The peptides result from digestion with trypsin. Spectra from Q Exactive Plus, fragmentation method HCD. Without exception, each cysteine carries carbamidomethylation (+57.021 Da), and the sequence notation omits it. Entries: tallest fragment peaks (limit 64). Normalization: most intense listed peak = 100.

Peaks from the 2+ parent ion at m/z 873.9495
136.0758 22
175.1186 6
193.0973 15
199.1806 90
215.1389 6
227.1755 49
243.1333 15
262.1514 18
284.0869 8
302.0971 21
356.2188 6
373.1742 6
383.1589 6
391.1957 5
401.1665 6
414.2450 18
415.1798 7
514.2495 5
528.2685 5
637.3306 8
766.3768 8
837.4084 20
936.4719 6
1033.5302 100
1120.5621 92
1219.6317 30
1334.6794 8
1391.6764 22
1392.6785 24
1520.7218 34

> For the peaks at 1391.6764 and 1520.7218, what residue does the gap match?
The difference is 129.0454, which corresponds to glutamate (E), residue mass 129.0426.

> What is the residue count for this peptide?
It has 16 residues.

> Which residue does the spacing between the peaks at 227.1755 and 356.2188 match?
A gap of 129.0433 fits glutamate (E), residue mass 129.0426.

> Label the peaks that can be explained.
175.1186 y1+
262.1514 y2+
391.1957 y3+
637.3306 y5+
766.3768 y6+
837.4084 y7+
936.4719 y8+
1033.5302 y9+
1120.5621 y10+
1219.6317 y11+
1391.6764 y13+
1520.7218 y14+
227.1755 b2+
356.2188 b3+
528.2685 b5+
199.1806 a2+
215.1389 IE-CO internal
243.1333 IE internal
284.0869 EGD-H2O internal
302.0971 EGD internal
401.1665 EGDV internal
415.1798 IEGD internal
1392.6785 y13+ isotope

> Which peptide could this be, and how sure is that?
IIEGDVSPVAEFVESR
Assignment confidence: 0.99
Alternatives: -

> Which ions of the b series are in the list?
b2, b3 and b5.

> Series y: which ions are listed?
y1, y2, y3, y5, y6, y7, y8, y9, y10, y11, y13 and y14.

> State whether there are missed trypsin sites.
There are none.